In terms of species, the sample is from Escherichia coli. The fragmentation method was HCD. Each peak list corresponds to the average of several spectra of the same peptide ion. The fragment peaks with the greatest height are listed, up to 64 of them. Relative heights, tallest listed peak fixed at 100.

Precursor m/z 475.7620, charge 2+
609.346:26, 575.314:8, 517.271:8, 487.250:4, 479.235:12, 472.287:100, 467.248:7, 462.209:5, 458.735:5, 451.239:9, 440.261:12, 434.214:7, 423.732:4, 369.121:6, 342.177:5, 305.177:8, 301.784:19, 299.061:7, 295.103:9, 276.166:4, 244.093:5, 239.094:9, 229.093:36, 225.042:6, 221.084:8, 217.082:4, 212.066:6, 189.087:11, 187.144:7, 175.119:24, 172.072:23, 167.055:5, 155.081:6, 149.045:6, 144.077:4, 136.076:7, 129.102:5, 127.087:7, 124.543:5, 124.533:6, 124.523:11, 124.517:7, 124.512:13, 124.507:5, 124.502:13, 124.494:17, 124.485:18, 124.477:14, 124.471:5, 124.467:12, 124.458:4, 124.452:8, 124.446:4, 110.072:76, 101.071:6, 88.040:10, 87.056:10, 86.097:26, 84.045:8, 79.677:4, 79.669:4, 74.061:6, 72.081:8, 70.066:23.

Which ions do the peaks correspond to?
175.119,y_1+ +R
276.166,y_2+ +T
472.287,y_4+ +PV
609.346,y_5+ +H
305.177,y_5++
172.072,b_2+ +NG
229.093,b_3+ +G
342.177,b_4+ +L
479.235,b_5+ +H
212.066,b_3-NH3+
462.209,b_5-NH3+
87.056,a_1+
144.077,a_2+
451.239,a_5+
467.248,precursor-NH3++
70.066,imm P
72.081,imm V
74.061,imm T
86.097,imm L/I
110.072,imm H

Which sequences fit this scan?
NGGLHPVTR
Probability: 99%

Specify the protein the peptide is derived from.
Phenylalanine--tRNA ligase alpha subunit (pheS, P08312), residues 103 to 111.